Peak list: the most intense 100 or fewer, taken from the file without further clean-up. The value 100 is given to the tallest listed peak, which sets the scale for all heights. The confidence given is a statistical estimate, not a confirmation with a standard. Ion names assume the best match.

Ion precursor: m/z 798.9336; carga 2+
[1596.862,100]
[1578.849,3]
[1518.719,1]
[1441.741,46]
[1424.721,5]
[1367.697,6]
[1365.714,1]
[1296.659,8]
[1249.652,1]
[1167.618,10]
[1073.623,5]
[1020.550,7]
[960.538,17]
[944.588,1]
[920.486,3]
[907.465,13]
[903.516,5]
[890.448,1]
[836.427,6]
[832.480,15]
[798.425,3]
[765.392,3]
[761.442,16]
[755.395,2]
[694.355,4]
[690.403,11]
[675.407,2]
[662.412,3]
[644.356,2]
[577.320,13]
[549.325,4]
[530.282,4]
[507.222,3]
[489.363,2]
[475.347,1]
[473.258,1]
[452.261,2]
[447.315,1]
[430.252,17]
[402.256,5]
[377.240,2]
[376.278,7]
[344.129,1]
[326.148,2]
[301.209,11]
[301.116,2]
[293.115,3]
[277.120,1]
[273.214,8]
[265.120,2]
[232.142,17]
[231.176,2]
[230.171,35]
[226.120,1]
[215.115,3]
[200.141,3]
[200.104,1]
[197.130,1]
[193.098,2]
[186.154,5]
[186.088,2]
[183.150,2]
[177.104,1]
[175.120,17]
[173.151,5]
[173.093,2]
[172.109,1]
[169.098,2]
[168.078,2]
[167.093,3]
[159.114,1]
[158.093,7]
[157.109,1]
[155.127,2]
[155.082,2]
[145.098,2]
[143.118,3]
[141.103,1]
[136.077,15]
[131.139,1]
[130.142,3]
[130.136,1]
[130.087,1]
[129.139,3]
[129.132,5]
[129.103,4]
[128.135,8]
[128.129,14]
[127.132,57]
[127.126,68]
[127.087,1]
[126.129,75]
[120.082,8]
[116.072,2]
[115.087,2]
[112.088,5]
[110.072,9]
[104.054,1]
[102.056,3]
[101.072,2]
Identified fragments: y1 +R at 175.12, y2 +G at 232.14, y6 at 694.36, y7 +A at 765.39, y8 +A at 836.43, y9 +A at 907.47, y10 +I at 1020.55, y11 +F at 1167.62, y12 +E at 1296.66, b1 +[TMT6plex]-A at 301.21, b2 +E at 430.25, b3 +F at 577.32, b4 +I at 690.40, b5 +A at 761.44, b6 +A at 832.48, b7 +A at 903.52, b8 +G at 960.54, b9 +L at 1073.62, y1-18 at 157.11, y1-17 at 158.09, y2-17 at 215.12, y4-17 at 507.22, y9-17 at 890.45, a1 at 273.21, a2 at 402.26, a3 at 549.33, a4 at 662.41, p at 1596.86, internal-AAG at 200.10, internal-YE-28 at 265.12, internal-EF at 277.12, internal-YE at 293.12, imm. E at 102.06, imm. R-17 at 112.09, imm. F at 120.08, imm. Y at 136.08, intact tag at 230.17, tag reporter at 126.13, tag reporter at 127.13, tag reporter at 127.13, tag reporter at 128.13, tag reporter at 128.14, tag reporter at 129.13, tag reporter at 129.14, tag reporter at 130.14, tag reporter at 130.14, tag reporter at 131.14, intact tag isotope at 231.18
Match: [TMT6plex]-AEFIAAAGLYEGR
How sure: 0.99
Also possible: none
Modifications: a TMT 6/10/11-plex tag on the N-terminus | Precursor mass error: +1.0 ppm | Matched intensity: 79% | Bonds covered: 11 of 12 | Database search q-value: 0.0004 | Protein match: DNA topoisomerase (topB, Q0K5G1) | Position in protein: 224-236 | Protein's organism: Cupriavidus necator | Measured neutral mass: 1595.853 Da | Residues whose order the peaks leave open: Y10-E11

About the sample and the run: organism=Cupriavidus necator H16. Enzyme: trypsin. Instrument for these spectra: Q Exactive. Where isotope peaks gave a fragment's charge, it was converted to its singly charged m/z.